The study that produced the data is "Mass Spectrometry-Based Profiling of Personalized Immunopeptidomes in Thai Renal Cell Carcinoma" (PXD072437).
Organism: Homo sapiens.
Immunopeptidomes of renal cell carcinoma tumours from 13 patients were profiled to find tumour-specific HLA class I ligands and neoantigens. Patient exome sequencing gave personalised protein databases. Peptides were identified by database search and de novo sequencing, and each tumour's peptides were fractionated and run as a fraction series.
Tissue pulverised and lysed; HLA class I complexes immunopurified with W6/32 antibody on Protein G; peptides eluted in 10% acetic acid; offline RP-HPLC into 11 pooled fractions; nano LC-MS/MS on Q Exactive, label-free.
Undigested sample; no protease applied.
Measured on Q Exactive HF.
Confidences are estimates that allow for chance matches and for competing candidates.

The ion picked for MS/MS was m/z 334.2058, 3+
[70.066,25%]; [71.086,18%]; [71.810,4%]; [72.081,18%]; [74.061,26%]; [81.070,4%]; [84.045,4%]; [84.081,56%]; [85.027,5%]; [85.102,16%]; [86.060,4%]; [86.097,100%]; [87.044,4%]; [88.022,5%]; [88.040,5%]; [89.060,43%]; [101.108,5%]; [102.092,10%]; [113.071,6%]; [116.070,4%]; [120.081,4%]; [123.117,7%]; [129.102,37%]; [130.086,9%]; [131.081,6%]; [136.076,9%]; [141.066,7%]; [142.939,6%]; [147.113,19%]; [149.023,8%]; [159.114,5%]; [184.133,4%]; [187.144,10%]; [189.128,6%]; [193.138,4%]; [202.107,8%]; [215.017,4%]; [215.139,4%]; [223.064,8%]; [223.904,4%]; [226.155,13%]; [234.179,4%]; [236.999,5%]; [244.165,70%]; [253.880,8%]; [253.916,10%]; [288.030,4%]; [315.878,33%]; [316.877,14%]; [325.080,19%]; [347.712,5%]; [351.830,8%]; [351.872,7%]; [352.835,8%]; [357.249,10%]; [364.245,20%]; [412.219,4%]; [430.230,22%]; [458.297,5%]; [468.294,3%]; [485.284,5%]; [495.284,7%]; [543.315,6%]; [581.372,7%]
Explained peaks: y1 +K at 147.113, y1(2+) at 74.061, y2 +P at 244.165, y3 +I at 357.249, y4 +T at 458.297, b4 at 430.230, b5 +L at 543.315, y1-H2O at 129.102, y1-NH3 at 130.086, y2-H2O at 226.155, b4-H2O at 412.219, a1 at 101.108, imm P at 70.066, imm V at 72.081, imm K-NH3 at 84.081, imm L/I at 86.097, imm D at 88.040
First choice: KVSDLTIPK [0.98]
Modified residues: none
Elemental formula: C45H81N11O14
Share of listed intensity explained: 52%
Cleavages seen: 5 of 8
Source protein: Pleckstrin homology domain-containing family G member 2 (PLEKHG2, Q9H7P9)
Residues: 378-386